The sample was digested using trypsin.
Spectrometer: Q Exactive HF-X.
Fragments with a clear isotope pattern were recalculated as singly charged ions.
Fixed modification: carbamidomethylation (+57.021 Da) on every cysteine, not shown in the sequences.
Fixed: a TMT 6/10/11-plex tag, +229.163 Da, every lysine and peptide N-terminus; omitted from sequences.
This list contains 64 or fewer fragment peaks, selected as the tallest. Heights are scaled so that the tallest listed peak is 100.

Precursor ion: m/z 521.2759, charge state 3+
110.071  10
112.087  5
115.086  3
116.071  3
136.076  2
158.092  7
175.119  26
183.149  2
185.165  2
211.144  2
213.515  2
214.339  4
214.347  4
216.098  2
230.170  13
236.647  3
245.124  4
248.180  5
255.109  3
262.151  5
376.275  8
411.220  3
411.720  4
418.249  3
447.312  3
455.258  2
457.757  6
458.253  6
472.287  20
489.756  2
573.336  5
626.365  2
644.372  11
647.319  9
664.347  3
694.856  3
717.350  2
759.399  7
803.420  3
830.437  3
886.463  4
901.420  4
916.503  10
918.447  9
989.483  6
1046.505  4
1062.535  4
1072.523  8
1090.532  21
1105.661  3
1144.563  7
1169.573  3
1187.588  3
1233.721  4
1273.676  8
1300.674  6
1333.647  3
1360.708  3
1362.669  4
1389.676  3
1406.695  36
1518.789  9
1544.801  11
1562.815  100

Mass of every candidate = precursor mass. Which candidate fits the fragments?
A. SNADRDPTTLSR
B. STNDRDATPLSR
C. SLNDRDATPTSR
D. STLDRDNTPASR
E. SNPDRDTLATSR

The answer is B, STNDRDATPLSR. Count of matched b and y ions: 4 for A, 17 for B, 3 for C, 5 for D and 3 for E.

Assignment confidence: 99%
Labelled peaks: 112.087 (immonium R-17) | 158.092 (y1-17) | 175.119 (y1) | 230.170 (whole tag) | 236.647 (y4(2+)) | 245.124 (y2-17) | 262.151 (y2) | 418.249 (b2) | 455.258 (y4-17) | 458.253 (y8(2+)) | 472.287 (y4) | 573.336 (y5) | 626.365 (y6-18) | 644.372 (y6) | 647.319 (b4) | 759.399 (y7) | 803.420 (b5) | 901.420 (b6-17) | 918.447 (b6) | 989.483 (b7) | 1062.535 (a8) | 1072.523 (b8-18) | 1090.532 (b8) | 1144.563 (y10) | 1169.573 (b9-18) | 1187.588 (b9) | 1300.674 (b10)